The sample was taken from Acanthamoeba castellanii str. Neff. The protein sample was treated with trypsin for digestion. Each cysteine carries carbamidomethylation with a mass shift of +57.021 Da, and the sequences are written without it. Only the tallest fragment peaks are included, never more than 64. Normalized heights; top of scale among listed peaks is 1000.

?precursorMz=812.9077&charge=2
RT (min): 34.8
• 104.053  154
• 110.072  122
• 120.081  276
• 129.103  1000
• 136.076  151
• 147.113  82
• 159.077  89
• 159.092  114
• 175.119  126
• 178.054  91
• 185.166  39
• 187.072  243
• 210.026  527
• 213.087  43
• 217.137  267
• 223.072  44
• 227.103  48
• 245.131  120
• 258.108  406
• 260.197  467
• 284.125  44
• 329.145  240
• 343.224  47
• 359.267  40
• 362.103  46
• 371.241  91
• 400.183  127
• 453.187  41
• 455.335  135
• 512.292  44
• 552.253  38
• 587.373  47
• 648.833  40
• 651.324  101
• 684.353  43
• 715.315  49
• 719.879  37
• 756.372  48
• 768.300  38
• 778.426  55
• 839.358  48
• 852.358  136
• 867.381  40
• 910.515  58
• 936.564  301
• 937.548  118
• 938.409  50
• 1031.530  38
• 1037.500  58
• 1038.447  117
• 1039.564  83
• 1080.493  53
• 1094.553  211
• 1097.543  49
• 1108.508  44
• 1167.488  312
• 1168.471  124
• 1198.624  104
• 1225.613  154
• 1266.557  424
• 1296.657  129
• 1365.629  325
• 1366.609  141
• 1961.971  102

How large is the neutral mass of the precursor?
Computed: 1623.801 Da. Method: (m/z − 1.00728) × 2.

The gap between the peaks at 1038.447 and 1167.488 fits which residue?
The match is glutamate (E): gap 129.041, residue mass 129.043.

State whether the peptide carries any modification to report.
No reportable modification.

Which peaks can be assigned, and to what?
{"260.197": "y2", "1266.557": "b11", "258.108": "b3", "1365.629": "b12", "1167.488": "b10", "187.072": "b2", "329.145": "b4", "1225.613": "y9", "852.358": "b8", "1296.657": "y10", "400.183": "b5", "110.072": "immonium H", "1038.447": "b9", "159.092": "immonium W", "159.077": "a2", "1039.564": "y8", "910.515": "y7", "715.315": "b7", "587.373": "y5", "684.353": "y11^2+", "453.187": "int(WEH)", "359.267": "y3", "648.833": "y10^2+", "552.253": "int(HWEV)", "719.879": "y12^2+"}

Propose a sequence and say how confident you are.
DAAAAWEHWEVVKL
Probability: 0.99
Also possible: n/a

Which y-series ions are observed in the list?
y2, y3, y5, y7, y8, y9, y10, y11 and y12.